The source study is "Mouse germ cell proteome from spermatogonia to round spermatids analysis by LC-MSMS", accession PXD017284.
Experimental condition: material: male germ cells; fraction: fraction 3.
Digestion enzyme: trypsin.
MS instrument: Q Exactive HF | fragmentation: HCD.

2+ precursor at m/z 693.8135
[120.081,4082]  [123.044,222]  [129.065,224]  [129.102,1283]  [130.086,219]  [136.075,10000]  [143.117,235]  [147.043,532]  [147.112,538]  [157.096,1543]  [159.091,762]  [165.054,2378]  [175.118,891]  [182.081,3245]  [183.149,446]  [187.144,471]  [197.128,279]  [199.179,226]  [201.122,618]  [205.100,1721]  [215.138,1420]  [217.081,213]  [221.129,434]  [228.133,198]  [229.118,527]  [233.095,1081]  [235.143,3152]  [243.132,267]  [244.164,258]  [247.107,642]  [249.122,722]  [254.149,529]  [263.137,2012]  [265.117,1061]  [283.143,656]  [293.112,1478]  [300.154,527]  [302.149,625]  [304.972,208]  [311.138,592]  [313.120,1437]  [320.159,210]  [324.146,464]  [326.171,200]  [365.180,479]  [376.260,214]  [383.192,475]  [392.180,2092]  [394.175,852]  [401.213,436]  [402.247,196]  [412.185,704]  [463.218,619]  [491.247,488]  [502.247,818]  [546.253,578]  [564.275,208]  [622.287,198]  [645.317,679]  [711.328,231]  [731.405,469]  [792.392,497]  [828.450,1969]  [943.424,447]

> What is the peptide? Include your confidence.
VYEVATFYTMY - 0.99

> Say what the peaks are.
182.081,y1
313.120,y2
263.137,b2
392.180,b3
491.247,b4
645.317,b6-H2O
792.392,b7-H2O
235.143,a2
201.122,internal-EV-CO
205.100,internal-TM-CO
221.129,internal-TF-CO
229.118,internal-EV
233.095,internal-TM
247.107,internal-YT-H2O
249.122,internal-TF
265.117,internal-YT
283.143,internal-FY-CO
293.112,internal-YE
300.154,internal-EVA
302.149,internal-ATF-H2O
311.138,internal-FY
320.159,internal-ATF
394.175,internal-TFY-H2O
412.185,internal-TFY
463.218,internal-YEVA
120.081,Imm-F
136.075,Imm-Y

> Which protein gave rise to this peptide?
NADH dehydrogenase [ubiquinone] flavoprotein 2, mitochondrial (Ndufv2, Q9D6J6), residues 111 to 121.

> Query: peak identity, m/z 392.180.
The peak at m/z 392.180 is assigned to b3, which represents the first 3 residues (VYE), charge 1+.

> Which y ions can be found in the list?
y1 and y2.